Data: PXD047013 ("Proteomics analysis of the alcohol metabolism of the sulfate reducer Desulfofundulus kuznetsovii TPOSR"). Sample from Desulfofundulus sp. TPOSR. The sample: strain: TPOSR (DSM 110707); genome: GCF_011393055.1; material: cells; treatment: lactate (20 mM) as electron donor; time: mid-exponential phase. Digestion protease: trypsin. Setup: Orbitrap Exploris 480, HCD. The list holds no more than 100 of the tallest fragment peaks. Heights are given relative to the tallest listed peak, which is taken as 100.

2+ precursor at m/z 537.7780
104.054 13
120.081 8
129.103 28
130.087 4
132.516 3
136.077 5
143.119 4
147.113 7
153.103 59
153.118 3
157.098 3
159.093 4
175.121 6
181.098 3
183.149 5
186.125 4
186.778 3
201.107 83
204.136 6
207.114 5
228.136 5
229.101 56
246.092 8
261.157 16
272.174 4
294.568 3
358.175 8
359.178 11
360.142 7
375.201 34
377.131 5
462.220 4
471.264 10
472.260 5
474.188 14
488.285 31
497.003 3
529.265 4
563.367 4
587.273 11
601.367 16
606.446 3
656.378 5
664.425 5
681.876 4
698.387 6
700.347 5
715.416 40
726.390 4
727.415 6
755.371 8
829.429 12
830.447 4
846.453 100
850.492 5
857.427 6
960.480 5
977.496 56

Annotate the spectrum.
* 104.054 = imm. M
* 129.103 = y1-18
* 130.087 = y1-17
* 147.113 = y1
* 186.125 = y2-18
* 201.107 = a2
* 204.136 = y2
* 228.136 = internal NI
* 229.101 = b2
* 246.092 = internal MN
* 261.157 = y3
* 358.175 = y4-17
* 359.178 = internal MNI
* 360.142 = b3
* 375.201 = y4
* 377.131 = internal MMN
* 471.264 = y5-17
* 472.260 = internal MNIL
* 474.188 = b4
* 488.285 = y5
* 529.265 = prec-17^2
* 587.273 = b5
* 601.367 = y6
* 698.387 = y7-17
* 700.347 = b6
* 715.416 = y7
* 829.429 = y8-17
* 846.453 = y8
* 960.480 = y9-17
* 977.496 = y9

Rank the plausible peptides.
1) PMMNILNGGK (almost certain, 99%)